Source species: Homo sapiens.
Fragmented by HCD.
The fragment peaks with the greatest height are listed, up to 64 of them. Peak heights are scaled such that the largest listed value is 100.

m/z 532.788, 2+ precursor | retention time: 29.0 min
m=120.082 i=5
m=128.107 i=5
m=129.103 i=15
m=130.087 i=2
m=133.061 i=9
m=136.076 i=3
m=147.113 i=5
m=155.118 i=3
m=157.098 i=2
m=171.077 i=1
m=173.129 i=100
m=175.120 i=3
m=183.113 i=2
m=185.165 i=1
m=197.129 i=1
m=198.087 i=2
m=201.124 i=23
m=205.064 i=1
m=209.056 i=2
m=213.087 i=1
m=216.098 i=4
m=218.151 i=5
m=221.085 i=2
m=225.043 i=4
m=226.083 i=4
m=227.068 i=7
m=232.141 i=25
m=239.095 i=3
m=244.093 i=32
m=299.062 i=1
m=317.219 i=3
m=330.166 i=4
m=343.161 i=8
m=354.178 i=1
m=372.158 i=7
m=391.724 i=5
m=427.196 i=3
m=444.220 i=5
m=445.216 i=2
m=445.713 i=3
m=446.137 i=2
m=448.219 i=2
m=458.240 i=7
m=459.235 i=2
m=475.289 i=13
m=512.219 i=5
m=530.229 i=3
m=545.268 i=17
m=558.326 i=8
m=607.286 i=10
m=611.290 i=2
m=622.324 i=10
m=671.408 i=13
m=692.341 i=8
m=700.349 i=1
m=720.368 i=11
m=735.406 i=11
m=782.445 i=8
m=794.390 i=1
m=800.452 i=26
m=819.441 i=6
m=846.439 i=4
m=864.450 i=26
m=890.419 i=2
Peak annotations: y1 +K = 147.113, y2 +A = 218.151, y3 +V = 317.219, y5 +GT = 475.289, y6 +M(+15.99) = 622.324, y7 +L = 735.406, y8 +E = 864.450, b2 +TV = 201.124, b3 +E = 330.166, y1-H2O = 129.103, y1-NH3 = 130.087, y6-CH4SO = 558.326, y7-CH4SO = 671.408, y8-CH4SO = 800.452, y8-H2O = 846.439, b2-H2O = 183.113, a2 = 173.129, int. M(+15.99)G = 205.064
Peptide call: TVELM(+15.99)GTVAK
Estimated confidence: 0.99
Modifications: oxidation on M5; Matched intensity: 53%; Bonds covered: 7 of 9; From protein: Vascular endothelial growth factor B (VEGFB, P49765); Location: 57-66; Observed mass: 1063.561 Da